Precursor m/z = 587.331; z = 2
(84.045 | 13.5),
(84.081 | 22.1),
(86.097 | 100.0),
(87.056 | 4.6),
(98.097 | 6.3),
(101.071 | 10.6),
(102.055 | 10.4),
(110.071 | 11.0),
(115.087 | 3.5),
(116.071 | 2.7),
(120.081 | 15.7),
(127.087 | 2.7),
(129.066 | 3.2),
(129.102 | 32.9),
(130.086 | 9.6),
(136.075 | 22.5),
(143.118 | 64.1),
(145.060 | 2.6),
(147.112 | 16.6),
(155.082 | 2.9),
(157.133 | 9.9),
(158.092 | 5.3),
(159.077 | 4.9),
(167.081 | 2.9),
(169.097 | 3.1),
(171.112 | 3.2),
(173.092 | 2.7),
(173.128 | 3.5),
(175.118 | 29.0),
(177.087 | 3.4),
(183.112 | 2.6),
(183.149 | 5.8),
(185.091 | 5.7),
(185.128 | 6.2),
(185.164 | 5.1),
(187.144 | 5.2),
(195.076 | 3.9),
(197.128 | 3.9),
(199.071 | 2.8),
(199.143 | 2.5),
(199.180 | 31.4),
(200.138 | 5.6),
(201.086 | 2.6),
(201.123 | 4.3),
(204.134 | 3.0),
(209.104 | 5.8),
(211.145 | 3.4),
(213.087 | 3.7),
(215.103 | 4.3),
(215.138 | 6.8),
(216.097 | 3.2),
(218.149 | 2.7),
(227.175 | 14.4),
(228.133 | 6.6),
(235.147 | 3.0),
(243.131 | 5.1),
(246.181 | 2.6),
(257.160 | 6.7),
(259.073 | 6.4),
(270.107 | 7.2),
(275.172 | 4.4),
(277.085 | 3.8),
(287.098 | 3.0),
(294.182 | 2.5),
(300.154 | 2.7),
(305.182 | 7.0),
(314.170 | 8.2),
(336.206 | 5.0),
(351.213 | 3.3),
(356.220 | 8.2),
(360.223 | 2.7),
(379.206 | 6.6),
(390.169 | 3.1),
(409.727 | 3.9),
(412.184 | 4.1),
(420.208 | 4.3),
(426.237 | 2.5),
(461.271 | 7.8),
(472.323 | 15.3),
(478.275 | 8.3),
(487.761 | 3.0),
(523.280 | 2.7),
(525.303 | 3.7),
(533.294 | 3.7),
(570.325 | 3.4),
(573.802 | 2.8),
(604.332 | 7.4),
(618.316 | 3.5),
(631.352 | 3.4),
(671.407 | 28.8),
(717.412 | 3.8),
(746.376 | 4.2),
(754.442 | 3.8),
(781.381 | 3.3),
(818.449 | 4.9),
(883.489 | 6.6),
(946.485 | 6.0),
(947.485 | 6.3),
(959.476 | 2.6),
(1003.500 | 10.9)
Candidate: ILEM(ox)PITNVK [very strong]
Elemental formula: C52H92N12O16S
Bonds covered: 7 of 9
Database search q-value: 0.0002
Taxon: Phaeodactylum tricornutum
Residues the ladder does not order: P5-I6
Peak labels: {"147.112": "y1", "246.181": "y2", "360.223": "y3", "461.271": "y4", "671.407": "y6", "336.206": "y6^2+", "818.449": "y7", "409.727": "y7^2+", "947.485": "y8", "227.175": "b2", "356.220": "b3", "129.102": "y1-H2O", "130.086": "y1-NH3", "754.442": "y7-CH4SO", "883.489": "y8-CH4SO", "199.180": "a2", "390.169": "int. LEM(ox)", "426.237": "int. PITN", "525.303": "int. PITNV", "84.045": "imm. E-H2O", "84.081": "imm. K-NH3", "86.097": "imm. L/I", "87.056": "imm. N", "102.055": "imm. E"}

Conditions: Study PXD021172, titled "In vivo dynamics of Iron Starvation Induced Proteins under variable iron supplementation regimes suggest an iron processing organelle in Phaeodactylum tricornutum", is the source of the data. Source organism: Phaeodactylum tricornutum. Conditions of this sample: material: cells. The sample was digested using trypsin. The mass spectrometer was Q Exactive Plus.